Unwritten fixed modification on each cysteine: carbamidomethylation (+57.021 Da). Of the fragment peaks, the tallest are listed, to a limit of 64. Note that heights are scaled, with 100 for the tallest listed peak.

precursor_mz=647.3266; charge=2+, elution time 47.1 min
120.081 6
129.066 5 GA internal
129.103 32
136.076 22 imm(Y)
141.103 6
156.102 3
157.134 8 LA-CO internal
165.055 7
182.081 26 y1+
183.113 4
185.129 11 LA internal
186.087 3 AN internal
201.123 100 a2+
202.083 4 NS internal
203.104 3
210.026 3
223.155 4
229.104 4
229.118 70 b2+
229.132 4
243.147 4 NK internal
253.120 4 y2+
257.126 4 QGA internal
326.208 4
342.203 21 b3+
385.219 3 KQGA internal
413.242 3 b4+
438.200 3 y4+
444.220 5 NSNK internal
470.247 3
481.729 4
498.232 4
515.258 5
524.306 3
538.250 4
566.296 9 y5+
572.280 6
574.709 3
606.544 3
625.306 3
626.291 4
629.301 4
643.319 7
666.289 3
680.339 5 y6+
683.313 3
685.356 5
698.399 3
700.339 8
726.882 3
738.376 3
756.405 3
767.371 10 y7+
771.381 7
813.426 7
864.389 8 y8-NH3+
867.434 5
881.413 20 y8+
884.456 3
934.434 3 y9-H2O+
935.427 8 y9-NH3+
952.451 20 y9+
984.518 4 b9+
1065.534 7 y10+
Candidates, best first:
1. DILANSNKQGAY	99%
Modifications: none
Precursor mass error: +2.0 ppm
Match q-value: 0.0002
Protein: GATOR complex protein DEPDC5 isoform X1 (LOC113504386, A0A7E5WNV1)
Protein's organism: Trichoplusia ni
Neutral mass: 1292.639 Da
Order not shown by the fragments: D1-I2

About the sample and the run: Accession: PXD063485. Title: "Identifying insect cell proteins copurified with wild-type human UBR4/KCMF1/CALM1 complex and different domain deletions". The material is from Trichoplusia ni. Recorded for this sample: strain: High Five cells; material: purified recombinant human UBR4/KCMF1/CALM1 complex with copurified insect proteins; extract: HisTrap affinity and size-exclusion purification. Cleaved with Asp-N. The peptide ions were fragmented by HCD; the mass spectrometer was Orbitrap Exploris 480.